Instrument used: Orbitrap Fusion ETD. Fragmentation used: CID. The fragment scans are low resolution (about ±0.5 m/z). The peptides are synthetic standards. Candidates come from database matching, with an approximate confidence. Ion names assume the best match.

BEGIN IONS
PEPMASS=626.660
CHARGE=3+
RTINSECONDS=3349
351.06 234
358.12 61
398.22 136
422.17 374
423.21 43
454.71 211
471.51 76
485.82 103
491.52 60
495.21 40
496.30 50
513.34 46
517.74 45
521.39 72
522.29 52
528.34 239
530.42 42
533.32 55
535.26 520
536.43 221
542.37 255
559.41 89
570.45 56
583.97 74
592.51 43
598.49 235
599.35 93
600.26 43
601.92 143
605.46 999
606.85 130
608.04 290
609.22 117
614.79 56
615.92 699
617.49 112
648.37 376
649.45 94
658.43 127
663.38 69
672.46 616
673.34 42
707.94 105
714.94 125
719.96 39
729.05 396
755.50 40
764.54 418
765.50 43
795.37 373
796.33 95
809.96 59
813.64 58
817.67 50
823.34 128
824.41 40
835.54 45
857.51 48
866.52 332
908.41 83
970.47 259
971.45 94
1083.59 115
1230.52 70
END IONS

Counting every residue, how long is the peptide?
It contains 16 residues.

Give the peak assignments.
351.06 [y3 +GM(+15.99)K], 422.17 [y4 +A], 535.26 [y5 +I], 648.37 [y6 +I], 795.37 [y7 +M(+15.99)], 398.22 [y7(2+)], 908.41 [y8 +L], 454.71 [y8(2+)], 528.34 [y9(2+) +F], 823.34 [b7], 970.47 [b8 +F], 485.82 [b8(2+)], 1083.59 [b9 +L], 542.37 [b9(2+)], 1230.52 [b10 +M(+15.99)], 615.92 [b10(2+)], 672.46 [b11(2+) +I], 729.05 [b12(2+) +I], 764.54 [b13(2+) +A], 866.52 [b15(2+) +GM(+15.99)], 533.32 [b9-H2O(2+)], 606.85 [b10-H2O(2+)], 663.38 [b11-H2O(2+)], 719.96 [b12-H2O(2+)], 755.50 [b13-H2O(2+)], 857.51 [b15-H2O(2+)], 423.21 [y4 iso1], 536.43 [y5 iso1], 649.45 [y6 iso1], 796.33 [y7 iso1], 824.41 [b7 iso1], 971.45 [b8 iso1]

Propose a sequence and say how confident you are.
LGTHWDIFLM(+15.99)IIAGM(+15.99)K - confident, 99%

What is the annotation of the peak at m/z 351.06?
m/z 351.06 represents y3, namely the last 3 residues (GMK), charge 1+.